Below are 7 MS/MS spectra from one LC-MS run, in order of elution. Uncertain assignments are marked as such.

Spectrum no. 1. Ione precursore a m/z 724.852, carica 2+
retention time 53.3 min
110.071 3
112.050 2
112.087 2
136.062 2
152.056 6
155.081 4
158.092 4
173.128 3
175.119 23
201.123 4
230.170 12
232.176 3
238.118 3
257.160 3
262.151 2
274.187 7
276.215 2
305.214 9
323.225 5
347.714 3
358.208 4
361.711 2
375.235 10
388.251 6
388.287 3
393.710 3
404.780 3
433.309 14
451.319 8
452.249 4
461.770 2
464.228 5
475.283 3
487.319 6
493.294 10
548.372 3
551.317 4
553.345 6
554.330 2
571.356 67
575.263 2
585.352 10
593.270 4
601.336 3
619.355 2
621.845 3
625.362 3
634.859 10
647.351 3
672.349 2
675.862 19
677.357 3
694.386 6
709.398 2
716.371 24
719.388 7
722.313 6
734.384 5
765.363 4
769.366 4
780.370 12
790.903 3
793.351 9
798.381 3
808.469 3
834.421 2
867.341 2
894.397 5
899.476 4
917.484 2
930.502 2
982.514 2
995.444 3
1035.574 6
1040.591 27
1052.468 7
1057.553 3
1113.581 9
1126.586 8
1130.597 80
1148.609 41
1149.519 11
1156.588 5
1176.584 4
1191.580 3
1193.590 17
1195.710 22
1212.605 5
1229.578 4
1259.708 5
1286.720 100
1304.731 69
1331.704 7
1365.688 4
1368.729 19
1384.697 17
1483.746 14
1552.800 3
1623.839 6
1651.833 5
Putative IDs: {"[TMTpro]-M[Oxidation]VC[Carbamidomethyl]S[Phospho]PVTVR": "99%"}
PTMs: a TMTpro tag on the N-terminus, oxidation on M1, carbamidomethylation on C3 and phosphorylation on S4
Elemental formula: C51[13C]7H103N14[15N]2O20PS2
Calculated mass: 1447.6889 Da
Fragment matches: 112.087 -> Imm-R-NH3, 158.092 -> y1-NH3, 175.119 -> y1, 257.160 -> y2-NH3, 274.187 -> y2, 305.214 -> whole tag, 358.208 -> y3-NH3, 375.235 -> y3, 452.249 -> b1, 487.319 -> b2-CH4SO, 551.317 -> b2, 553.345 -> y5-H2O, 554.330 -> y5-NH3, 571.356 -> y5, 647.351 -> b3-CH4SO, 675.862 -> parent-H3PO4 2+, 780.370 -> b4-H3PO4, 899.476 -> y8-H3PO4

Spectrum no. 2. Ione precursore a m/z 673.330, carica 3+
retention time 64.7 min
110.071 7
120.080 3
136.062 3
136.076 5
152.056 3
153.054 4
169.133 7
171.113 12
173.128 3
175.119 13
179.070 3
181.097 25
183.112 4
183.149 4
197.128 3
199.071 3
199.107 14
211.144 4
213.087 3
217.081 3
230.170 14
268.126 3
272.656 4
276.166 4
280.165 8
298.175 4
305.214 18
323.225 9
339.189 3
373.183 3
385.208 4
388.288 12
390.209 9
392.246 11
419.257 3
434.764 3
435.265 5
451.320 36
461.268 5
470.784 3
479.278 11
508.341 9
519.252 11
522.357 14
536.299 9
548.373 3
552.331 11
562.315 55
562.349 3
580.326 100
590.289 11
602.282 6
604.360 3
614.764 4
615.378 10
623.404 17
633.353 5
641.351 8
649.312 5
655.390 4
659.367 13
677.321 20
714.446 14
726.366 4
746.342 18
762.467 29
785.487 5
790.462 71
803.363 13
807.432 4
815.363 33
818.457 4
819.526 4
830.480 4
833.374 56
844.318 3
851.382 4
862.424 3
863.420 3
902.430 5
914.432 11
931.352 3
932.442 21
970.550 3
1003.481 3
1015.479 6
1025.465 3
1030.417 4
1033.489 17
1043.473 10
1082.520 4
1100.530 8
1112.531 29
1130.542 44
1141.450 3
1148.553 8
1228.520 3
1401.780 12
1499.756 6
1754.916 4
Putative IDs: {"[TMTpro]-SSTPLPTVSS[Phospho]SAENTR": "98%"}
PTMs: a TMTpro tag on the N-terminus and phosphorylation on S10
Elemental formula: C74[13C]7H138N21[15N]2O34P
Calculated mass: 2016.9690 Da
Protein: Lamina-associated polypeptide 2, isoforms alpha/zeta (Tmpo, Q61033)
Fragment matches: 171.113 -> int. TP-CO, 175.119 -> y1, 181.097 -> int. TP-H2O, 183.149 -> int. PL-CO, 199.107 -> int. TP, 211.144 -> int. PL, 276.166 -> y2, 280.165 -> int. PTV-H2O, 298.175 -> int. PTV, 305.214 -> whole tag, 373.183 -> y3-NH3, 385.208 -> int. PTVS, 390.209 -> y3, 392.246 -> b1, 461.268 -> b2-H2O, 479.278 -> b2, 519.252 -> y4, 552.331 -> a3, 562.315 -> b3-H2O, 580.326 -> b3, 590.289 -> y5, 614.764 -> y11 2+, 659.367 -> b4-H2O, 677.321 -> y6, 746.342 -> y7-H3PO4, 762.467 -> a5, 790.462 -> b5, 833.374 -> y8-H3PO4, 844.318 -> y7, 931.352 -> y8, 932.442 -> y9-H3PO4, 970.550 -> b7-H2O, 1030.417 -> y9, 1033.489 -> y10-H3PO4, 1130.542 -> y11-H3PO4, 1228.520 -> y11

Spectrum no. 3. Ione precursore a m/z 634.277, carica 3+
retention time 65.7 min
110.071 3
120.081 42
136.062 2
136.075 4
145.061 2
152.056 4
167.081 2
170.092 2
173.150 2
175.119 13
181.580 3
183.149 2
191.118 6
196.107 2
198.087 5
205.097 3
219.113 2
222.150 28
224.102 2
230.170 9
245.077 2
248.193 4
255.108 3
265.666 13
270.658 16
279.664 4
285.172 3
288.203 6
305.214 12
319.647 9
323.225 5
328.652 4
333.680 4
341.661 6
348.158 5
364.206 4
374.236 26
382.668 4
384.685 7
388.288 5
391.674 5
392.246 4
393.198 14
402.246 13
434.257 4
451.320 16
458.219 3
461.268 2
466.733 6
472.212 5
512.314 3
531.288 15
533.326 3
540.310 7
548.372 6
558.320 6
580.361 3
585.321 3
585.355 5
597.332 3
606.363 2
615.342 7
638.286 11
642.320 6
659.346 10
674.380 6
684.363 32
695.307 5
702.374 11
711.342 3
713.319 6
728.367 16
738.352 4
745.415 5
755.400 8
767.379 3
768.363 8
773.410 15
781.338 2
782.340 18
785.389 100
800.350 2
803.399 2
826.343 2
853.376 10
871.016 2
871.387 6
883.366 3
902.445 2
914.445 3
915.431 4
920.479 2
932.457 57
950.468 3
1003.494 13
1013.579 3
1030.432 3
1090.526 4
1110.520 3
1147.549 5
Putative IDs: {"[TMTpro]-S[Phospho]PSGSAFGS[Phospho]QENLR": "99%"}
PTMs: a TMTpro tag on the N-terminus, phosphorylation on S1 and phosphorylation on S9
Elemental formula: C67[13C]7H120N20[15N]2O32P2
Calculated mass: 1899.8090 Da
Protein: Dedicator of cytokinesis protein 7 (Dock7, Q8R1A4)
Fragment matches: 120.081 -> Imm-F, 145.061 -> int. SG, 175.119 -> y1, 191.118 -> int. AF-CO, 205.097 -> int. FG, 219.113 -> int. AF, 288.203 -> y2, 305.214 -> whole tag, 393.198 -> y7-H3PO4 2+, 402.246 -> y3, 466.733 -> y8-H3PO4 2+, 472.212 -> b1, 531.288 -> y4, 558.320 -> b3-H3PO4, 615.342 -> b4-H3PO4, 638.286 -> b3-H2O, 642.320 -> y5-NH3, 659.346 -> y5, 695.307 -> b4-H2O, 702.374 -> b5-H3PO4, 713.319 -> b4, 728.367 -> y6-H3PO4, 773.410 -> b6-H3PO4, 782.340 -> b5-H2O, 785.389 -> y7-H3PO4, 800.350 -> b5, 826.343 -> y6, 853.376 -> b6-H2O, 871.387 -> b6, 883.366 -> y7, 920.479 -> b7-H3PO4, 932.457 -> y8-H3PO4, 1003.494 -> y9-H3PO4, 1030.432 -> y8, 1090.526 -> y10-H3PO4, 1147.549 -> y11-H3PO4

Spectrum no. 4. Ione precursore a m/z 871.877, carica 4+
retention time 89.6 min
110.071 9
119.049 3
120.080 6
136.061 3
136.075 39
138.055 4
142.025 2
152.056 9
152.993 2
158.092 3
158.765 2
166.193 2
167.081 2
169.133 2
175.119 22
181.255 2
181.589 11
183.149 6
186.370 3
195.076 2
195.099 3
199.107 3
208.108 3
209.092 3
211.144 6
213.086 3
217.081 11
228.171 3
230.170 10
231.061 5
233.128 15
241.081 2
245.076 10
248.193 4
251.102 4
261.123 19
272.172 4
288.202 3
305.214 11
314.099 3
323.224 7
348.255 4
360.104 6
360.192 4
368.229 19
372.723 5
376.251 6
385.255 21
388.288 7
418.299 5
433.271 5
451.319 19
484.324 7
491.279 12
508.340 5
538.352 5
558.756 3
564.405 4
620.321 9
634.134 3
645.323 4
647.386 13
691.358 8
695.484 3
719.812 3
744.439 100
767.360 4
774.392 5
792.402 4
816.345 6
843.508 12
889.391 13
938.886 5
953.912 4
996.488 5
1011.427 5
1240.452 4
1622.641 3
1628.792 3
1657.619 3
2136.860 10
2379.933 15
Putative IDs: {"[TMTpro]-ADEATAGGSRS[Phospho]EDEDEDDEDYVPYVPLR": "45%", "[TMTpro]-ADEATAGGS[Phospho]RSEDEDEDDEDYVPYVPLR": "45%", "[TMTpro]-ADEAT[Phospho]AGGSRSEDEDEDDEDYVPYVPLR": "5%"}
Protein: Probable ATP-dependent RNA helicase DDX41 (Ddx41, Q91VN6)
Fragment matches for the first candidate: 136.075 -> Imm-Y, 158.092 -> y1-NH3, 175.119 -> y1, 183.149 -> int. PL-CO, 211.144 -> int. PL, 217.081 -> int. DE-CO, 231.061 -> int. DD, 233.128 -> int. PY-CO, 245.076 -> int. DE, 261.123 -> int. PY, 288.202 -> y2, 305.214 -> whole tag, 348.255 -> a1, 360.104 -> int. DED, 360.192 -> int. YVP, 368.229 -> y3-NH3, 372.723 -> y6 2+, 376.251 -> b1, 385.255 -> y3, 484.324 -> y4, 491.279 -> b2, 620.321 -> b3, 645.323 -> b11-H3PO4 2+, 647.386 -> y5, 691.358 -> b4, 744.439 -> y6, 767.360 -> b13-H3PO4 2+, 774.392 -> b5-H2O, 792.402 -> b5, 816.345 -> b13 2+, 843.508 -> y7, 889.391 -> b15-H3PO4 2+, 953.912 -> b16-H3PO4 2+, 1011.427 -> b17-H3PO4 2+, 2136.860 -> b18-H3PO4

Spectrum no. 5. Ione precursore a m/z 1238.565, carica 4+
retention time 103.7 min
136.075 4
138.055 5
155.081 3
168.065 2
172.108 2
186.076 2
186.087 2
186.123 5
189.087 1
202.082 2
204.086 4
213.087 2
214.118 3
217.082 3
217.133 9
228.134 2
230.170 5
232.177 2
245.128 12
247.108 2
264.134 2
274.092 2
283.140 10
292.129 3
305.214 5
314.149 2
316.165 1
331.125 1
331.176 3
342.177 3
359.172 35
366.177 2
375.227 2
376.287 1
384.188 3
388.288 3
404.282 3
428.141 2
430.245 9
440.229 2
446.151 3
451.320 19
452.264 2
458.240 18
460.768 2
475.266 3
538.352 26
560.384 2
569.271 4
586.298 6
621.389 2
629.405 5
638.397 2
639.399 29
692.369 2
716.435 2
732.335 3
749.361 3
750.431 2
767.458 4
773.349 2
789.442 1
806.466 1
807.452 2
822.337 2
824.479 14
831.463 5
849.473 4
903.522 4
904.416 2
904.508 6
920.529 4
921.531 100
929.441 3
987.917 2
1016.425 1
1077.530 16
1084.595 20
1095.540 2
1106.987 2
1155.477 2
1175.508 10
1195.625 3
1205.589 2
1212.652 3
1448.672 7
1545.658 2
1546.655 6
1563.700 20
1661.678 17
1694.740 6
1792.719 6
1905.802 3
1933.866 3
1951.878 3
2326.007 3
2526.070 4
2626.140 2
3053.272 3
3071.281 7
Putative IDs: {"[TMTpro]-VRS[Phospho]SDMDQQDDMLSGMENSNVSENDIPFNVQYPGQTSK[TMTpro]": "85%", "[TMTpro]-VRSS[Phospho]DMDQQDDMLSGMENSNVSENDIPFNVQYPGQTSK[TMTpro]": "15%"}
PTMs: a TMTpro tag on the N-terminus, phosphorylation on S3 and a TMTpro tag on K38
Elemental formula: C190[13C]14H323N52[15N]4O78PS3
Calculated mass: 4950.2281 Da
Protein: Nipped-B-like protein (Nipbl, Q6KCD5)
Fragment matches for the first candidate: 136.075 -> Imm-Y, 155.081 -> int. PG, 186.087 -> int. GQ, 186.123 -> int. NV-CO, 189.087 -> int. TS, 202.082 -> int. NS, 214.118 -> int. NV, 217.082 -> int. SE, 217.133 -> int. PF-CO, 228.134 -> int. VQ, 245.128 -> int. PF, 264.134 -> int. QY-CO, 283.140 -> int. PGQ, 292.129 -> int. QY, 305.214 -> whole tag, 331.125 -> int. ENS, 342.177 -> int. NVQ, 359.172 -> int. PFN, 375.227 -> y4-H2O 2+, 376.287 -> a1, 384.188 -> int. PGQT, 404.282 -> b1, 446.151 -> int. SEND, 451.320 -> y1, 452.264 -> y6-H2O 2+, 458.240 -> int. PFNV, 538.352 -> y2, 560.384 -> b2, 586.298 -> int. PFNVQ, 621.389 -> y3-H2O, 629.405 -> b3-H3PO4, 639.399 -> y3, 716.435 -> b4-H3PO4, 749.361 -> int. PFNVQY, 750.431 -> y4-NH3, 767.458 -> y4, 806.466 -> y5-H2O, 807.452 -> y5-NH3, 822.337 -> b11-H2O 2+, 824.479 -> y5, 831.463 -> b5-H3PO4, 903.522 -> y6-H2O, 904.416 -> b13-H3PO4 2+, 904.508 -> y6-NH3, 921.531 -> y6, 929.441 -> b5, 987.917 -> b14-H2O 2+, 1016.425 -> b15-H2O 2+, 1077.530 -> b7-H3PO4, 1084.595 -> y7, 1155.477 -> b17 2+, 1175.508 -> b7, 1195.625 -> y8-NH3, 1205.589 -> b8-H3PO4, 1212.652 -> y8, 1448.672 -> b10-H3PO4, 1546.655 -> b10, 1563.700 -> b11-H3PO4, 1661.678 -> b11, 1694.740 -> b12-H3PO4, 1792.719 -> b12, 1905.802 -> b13, 1951.878 -> b15-H3PO4, 2326.007 -> b18-H3PO4, 2626.140 -> b21-H3PO4, 3071.281 -> b25-H3PO4

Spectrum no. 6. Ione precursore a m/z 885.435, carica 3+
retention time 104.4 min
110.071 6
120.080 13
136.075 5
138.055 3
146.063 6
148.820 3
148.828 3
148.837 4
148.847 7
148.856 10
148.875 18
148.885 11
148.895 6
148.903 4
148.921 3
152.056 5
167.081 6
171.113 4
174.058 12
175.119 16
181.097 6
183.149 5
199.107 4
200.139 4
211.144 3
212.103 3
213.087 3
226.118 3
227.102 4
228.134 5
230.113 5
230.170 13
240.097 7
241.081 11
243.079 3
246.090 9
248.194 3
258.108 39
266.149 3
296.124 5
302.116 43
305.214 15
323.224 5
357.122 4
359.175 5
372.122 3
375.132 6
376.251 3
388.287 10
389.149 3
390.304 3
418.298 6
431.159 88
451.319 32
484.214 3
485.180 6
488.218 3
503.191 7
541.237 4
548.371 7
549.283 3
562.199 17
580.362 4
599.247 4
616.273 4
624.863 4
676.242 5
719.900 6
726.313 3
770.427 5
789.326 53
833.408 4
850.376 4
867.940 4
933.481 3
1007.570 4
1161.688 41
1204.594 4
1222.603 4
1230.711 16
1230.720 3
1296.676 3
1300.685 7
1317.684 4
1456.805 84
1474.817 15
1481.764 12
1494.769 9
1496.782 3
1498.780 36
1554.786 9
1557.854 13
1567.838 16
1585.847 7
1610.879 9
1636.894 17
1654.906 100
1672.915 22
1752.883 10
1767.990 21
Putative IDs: {"[Acetyl]-MQEMNLLPTPES[Phospho]PVTRQEK[TMTpro]": "80%", "[Acetyl]-MQEMNLLPT[Phospho]PESPVTRQEK[TMTpro]": "20%"}
Protein: 26S proteasome regulatory subunit 6A (Psmc3, O88685)
Fragment matches for the first candidate: 146.063 -> a1, 171.113 -> int. PT-CO, 174.058 -> b1, 181.097 -> int. PT-H2O, 183.149 -> int. LP-CO, 199.107 -> int. PT, 200.139 -> int. NL-CO, 211.144 -> int. LP, 227.102 -> int. PE, 228.134 -> int. NL, 230.113 -> int. QE-CO, 240.097 -> int. QE-H2O, 246.090 -> int. MN, 258.108 -> int. QE, 302.116 -> b2, 305.214 -> whole tag, 357.122 -> int. EMN-H2O, 359.175 -> int. MNL, 375.132 -> int. EMN, 389.149 -> int. QEM, 431.159 -> b3, 451.319 -> y1, 488.218 -> int. EMNL, 503.191 -> int. QEMN, 562.199 -> b4, 580.362 -> y2, 676.242 -> b5, 789.326 -> b6, 867.940 -> y12-H2O 2+, 933.481 -> y13 2+, 1161.688 -> y7, 1230.711 -> y8-H3PO4, 1456.805 -> y10-H3PO4, 1554.786 -> y10, 1557.854 -> y11-H3PO4, 1654.906 -> y12-H3PO4, 1752.883 -> y12, 1767.990 -> y13-H3PO4

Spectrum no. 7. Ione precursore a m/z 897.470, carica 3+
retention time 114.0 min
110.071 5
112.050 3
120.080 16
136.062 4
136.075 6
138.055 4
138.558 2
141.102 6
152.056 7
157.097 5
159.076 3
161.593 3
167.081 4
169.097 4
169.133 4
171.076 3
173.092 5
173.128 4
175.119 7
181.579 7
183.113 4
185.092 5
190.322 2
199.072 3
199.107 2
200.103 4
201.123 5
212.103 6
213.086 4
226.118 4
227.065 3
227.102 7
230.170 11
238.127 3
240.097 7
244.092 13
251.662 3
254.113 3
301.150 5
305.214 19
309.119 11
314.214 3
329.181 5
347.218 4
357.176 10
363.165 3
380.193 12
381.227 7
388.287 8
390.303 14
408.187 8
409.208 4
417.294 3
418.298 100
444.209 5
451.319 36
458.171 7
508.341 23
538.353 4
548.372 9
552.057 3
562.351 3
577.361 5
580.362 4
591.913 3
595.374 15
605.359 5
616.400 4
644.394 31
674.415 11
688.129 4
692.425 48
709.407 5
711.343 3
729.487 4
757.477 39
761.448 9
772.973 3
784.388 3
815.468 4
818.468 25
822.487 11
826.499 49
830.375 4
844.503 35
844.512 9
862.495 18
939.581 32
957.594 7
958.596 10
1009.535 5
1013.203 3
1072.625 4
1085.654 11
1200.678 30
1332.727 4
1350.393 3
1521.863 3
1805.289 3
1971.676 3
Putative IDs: {"[TMTpro]-IPEISIQDMTAQVTS[Phospho]PSGK[TMTpro]": "99%"}
PTMs: a TMTpro tag on the N-terminus, phosphorylation on S15 and a TMTpro tag on K19
Elemental formula: C101[13C]14H195N24[15N]4O40PS
Calculated mass: 2689.3895 Da
Protein: Filamin-A (Flna, Q8BTM8)
Fragment matches: 157.097 -> int. PS-CO, 167.081 -> int. PS-H2O, 173.092 -> int. TA, 173.128 -> int. IS-CO, 183.113 -> int. IS-H2O, 185.092 -> int. PS, 199.107 -> int. PE-CO, 200.103 -> int. AQ, 201.123 -> int. IS, 227.102 -> int. PE, 244.092 -> int. QD, 301.150 -> int. TAQ, 305.214 -> whole tag, 329.181 -> int. SIQ, 357.176 -> int. IQD, 381.227 -> y5-H3PO4 2+, 390.303 -> a1, 418.298 -> b1, 444.209 -> int. SIQD, 451.319 -> y1, 508.341 -> y2, 577.361 -> y3-H2O, 595.374 -> y3, 616.400 -> a3, 644.394 -> b3, 674.415 -> y4-H2O, 692.425 -> y4, 729.487 -> a4, 757.477 -> b4, 761.448 -> y5-H3PO4, 826.499 -> b5-H2O, 844.512 -> b5, 862.495 -> y6-H3PO4, 939.581 -> b6-H2O, 957.594 -> b6, 1085.654 -> b7, 1200.678 -> b8

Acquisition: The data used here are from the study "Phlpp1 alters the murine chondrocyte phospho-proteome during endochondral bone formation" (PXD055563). The material is from Mus musculus. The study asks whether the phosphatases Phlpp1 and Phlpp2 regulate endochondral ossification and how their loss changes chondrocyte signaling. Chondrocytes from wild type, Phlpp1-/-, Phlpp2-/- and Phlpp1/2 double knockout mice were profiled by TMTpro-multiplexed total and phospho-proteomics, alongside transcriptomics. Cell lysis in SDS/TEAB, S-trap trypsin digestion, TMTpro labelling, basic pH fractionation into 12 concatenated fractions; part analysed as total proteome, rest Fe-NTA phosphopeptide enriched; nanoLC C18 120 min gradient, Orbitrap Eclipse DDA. Conditions of this sample: material: chondrocytes; extract: phosphopeptide enriched (Fe-NTA); fraction: 04. Protease: trypsin.